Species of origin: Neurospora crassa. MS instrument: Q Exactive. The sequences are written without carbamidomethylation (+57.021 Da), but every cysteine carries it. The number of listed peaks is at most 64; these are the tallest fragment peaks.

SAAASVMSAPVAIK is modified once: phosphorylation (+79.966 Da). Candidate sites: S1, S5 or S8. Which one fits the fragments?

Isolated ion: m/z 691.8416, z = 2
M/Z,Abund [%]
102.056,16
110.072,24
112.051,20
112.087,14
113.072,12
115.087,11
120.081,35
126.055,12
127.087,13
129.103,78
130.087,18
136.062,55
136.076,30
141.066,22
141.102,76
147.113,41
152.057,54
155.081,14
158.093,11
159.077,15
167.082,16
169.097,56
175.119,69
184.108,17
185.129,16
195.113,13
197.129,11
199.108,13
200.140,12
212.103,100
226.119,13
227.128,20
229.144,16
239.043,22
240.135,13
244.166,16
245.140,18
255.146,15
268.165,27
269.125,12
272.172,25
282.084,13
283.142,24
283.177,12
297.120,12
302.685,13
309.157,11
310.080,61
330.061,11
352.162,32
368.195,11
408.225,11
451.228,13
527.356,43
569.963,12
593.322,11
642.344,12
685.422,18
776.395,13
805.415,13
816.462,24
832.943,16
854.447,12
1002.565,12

S1 fits b2 at 239.043, b3 at 310.080 and y10 at 1002.565; the alternative, S5, fails to. The fragment evidence, b2 at 239.043, b3 at 310.080 and y8 at 816.462, agrees with S1 but not with S8. Site: S1. Peptide: S[Phospho]AAASVMSAPVAIK.

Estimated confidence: 0.99
Ions assigned: b3-H3PO4 = 212.103, y1-H2O = 129.103, b3 = 310.080, y5 = 527.356, y1 = 147.113, internal-APV = 268.165, b4-H3PO4 = 283.142, y8 = 816.462, b2 = 239.043, b2-H3PO4 = 141.066, y1-NH3 = 130.087, y7 = 685.422, a3 = 282.084, y10 = 1002.565